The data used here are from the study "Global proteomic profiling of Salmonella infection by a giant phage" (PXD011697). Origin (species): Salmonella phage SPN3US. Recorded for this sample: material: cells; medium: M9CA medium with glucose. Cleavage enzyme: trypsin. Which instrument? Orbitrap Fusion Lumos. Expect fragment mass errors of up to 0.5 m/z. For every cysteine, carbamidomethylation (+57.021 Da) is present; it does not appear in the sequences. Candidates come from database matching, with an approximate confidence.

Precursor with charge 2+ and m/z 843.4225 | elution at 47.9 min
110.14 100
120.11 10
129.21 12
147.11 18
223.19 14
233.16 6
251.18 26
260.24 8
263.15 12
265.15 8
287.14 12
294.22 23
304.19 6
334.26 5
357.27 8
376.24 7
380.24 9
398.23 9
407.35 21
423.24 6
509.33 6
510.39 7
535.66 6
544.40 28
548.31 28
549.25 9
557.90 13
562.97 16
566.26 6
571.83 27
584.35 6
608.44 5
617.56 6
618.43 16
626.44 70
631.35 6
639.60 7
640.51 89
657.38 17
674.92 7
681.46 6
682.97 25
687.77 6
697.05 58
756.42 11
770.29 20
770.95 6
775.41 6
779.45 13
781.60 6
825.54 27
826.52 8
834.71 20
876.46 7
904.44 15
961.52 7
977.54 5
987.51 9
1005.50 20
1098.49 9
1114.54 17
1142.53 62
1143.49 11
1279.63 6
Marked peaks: 110.14 H immonium, 640.51 b10++, 1142.53 b9, 697.05 b11++, 548.31 b4, 544.40 y4, 571.83 b9++, 682.97 y11-H2O++, 294.22 y2, 407.35 y3, 834.71 p-H2O++, 1005.50 b8, 147.11 y1, 1114.54 a9, 618.43 y10-H2O++, 904.44 b7, 287.14 b2-NH3, 129.21 y1-H2O, 1143.49 b9 13C, 549.25 b4 13C, 987.51 b8-H2O, 876.46 a7, 1279.63 b10, 681.46 y5, 304.19 b2, 775.41 b6, 977.54 a8
Suggested sequence: FREDLNETHHLFK
How sure: high, 99%
Other contenders: none
Chemical formula: C76H112N22O22
Error: -1.0 ppm
Matched intensity: 61%
Bonds covered: 9 of 12
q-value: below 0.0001
Observed mass: 1684.830 Da
Residues whose order the peaks leave open: F1-R2, E3-D4, L5-N6